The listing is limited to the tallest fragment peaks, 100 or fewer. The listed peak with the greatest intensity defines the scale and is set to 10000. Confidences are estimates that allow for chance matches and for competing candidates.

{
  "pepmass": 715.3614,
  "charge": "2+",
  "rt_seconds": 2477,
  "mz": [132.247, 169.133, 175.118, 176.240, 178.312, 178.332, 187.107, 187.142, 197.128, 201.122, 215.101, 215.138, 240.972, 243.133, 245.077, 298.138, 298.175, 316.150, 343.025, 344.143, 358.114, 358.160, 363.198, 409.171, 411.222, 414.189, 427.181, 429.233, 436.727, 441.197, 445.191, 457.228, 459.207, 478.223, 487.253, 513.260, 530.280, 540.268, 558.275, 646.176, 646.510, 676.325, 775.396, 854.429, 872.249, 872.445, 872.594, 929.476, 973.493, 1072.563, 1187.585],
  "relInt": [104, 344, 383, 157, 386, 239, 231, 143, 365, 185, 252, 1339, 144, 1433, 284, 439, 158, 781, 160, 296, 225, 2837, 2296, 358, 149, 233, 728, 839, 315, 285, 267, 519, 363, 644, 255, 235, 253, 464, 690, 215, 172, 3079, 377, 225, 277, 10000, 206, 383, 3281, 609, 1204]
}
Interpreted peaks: 175.118 y1; 363.198 y3; 478.223 y4; 676.325 y6; 775.396 y7; 872.445 y8; 436.727 y8^2; 973.493 y9; 487.253 y9^2; 1072.563 y10; 1187.585 y11; 243.133 b2; 358.160 b3; 457.228 b4; 558.275 b5; 854.429 y8-H2O; 540.268 b5-H2O; 215.138 a2; 429.233 a4; 530.280 a5; 169.133 PV-CO internal; 187.107 DV-CO internal; 197.128 PV internal; 201.122 VT internal; 215.101 DV internal; 245.077 ED internal; 298.138 DVT-H2O internal; 298.175 VTP internal; 316.150 DVT internal; 344.143 EDV internal; 445.191 EDVT internal
Candidates, best first:
  IEDVTPVPTDSTR - very high
Modified residues: none; Molecular formula: C60H100N16O24; Mass error: -1.0 ppm; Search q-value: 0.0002; Neutral mass: 1428.708 Da; Order not shown by the fragments: I1-E2, P8-T9, S11-T12

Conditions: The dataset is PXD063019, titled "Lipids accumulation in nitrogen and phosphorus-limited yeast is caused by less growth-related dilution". The study covers Yarrowia lipolytica and Rhodotorula toruloides. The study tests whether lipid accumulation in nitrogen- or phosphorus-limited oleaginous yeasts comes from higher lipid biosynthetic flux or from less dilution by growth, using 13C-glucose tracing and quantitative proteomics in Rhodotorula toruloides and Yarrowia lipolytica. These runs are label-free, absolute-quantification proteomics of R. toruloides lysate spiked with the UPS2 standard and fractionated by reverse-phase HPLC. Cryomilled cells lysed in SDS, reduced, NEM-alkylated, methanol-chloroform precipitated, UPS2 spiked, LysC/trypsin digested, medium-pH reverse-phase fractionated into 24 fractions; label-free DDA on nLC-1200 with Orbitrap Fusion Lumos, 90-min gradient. Recorded for this sample: strain: IFO0880; material: cells; method: label-free data-dependent acquisition, Orbitrap Fusion Lumos. Proteolysis was carried out with trypsin. Tandem mass spectra were obtained by HCD.